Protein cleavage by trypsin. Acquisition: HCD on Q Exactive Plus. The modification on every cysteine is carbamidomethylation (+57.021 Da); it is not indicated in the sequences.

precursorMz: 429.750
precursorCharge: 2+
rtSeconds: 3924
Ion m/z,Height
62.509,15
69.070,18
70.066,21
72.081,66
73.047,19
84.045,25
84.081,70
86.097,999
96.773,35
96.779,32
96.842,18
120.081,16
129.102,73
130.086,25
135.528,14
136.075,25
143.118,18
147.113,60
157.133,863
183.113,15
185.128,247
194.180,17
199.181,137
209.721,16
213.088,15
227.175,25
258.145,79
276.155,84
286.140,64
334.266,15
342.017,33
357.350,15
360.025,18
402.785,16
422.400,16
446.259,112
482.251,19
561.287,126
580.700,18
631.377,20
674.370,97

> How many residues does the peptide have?
It contains 8 residues.

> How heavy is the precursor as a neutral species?
By the relation M = (m/z − 1.00728) × 2, M is 857.485 Da.

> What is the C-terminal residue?
Lysine (K)

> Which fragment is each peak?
[(147.113, "y(1)"), (276.155, "y(2)"), (446.259, "y(4)"), (561.287, "y(5)"), (674.370, "y(6)"), (185.128, "b(2)"), (129.102, "y(1)-H2O"), (130.086, "y(1)-NH3"), (258.145, "y(2)-H2O"), (157.133, "a(2)"), (199.181, "int LL-CO"), (227.175, "int LL"), (286.140, "int LDG"), (84.045, "immonium E-H2O"), (84.081, "immonium K-NH3"), (86.097, "immonium L/I")]

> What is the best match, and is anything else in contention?
ALLDGIEK
Certainty: very strong, 99%
Close rivals: -

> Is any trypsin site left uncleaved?
The peptide contains none.

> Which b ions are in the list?
b2.

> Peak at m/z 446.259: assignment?
The ion y(4) gives the peak at m/z 446.259; it corresponds to the last 4 residues (GIEK), charge 1+.